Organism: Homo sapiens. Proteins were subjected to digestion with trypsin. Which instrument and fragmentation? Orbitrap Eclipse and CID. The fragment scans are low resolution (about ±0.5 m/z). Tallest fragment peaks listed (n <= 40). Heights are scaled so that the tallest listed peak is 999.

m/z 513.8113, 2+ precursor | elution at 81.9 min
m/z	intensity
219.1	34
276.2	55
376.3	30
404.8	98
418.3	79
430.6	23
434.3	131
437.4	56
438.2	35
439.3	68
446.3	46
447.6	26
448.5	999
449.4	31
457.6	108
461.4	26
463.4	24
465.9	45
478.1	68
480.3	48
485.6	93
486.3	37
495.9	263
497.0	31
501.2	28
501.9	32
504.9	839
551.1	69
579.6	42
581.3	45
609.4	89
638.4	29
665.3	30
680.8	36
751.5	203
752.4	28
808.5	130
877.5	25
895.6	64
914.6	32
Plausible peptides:
- [TMTpro]-IYGLGSL (0.50)
- [TMTpro]-LYGLGSI (0.50)
Mass alone cannot separate the I and L versions.
What each peak is for the leading candidate:
  219.1 y2
  276.2 y3
  418.3 b1
  446.3 y5
  504.9 p-H2O²⁺
  581.3 b2
  609.4 y6
  638.4 b3
  751.5 b4
  752.4 b4 13C
  808.5 b5
  877.5 b6-H2O
  895.6 b6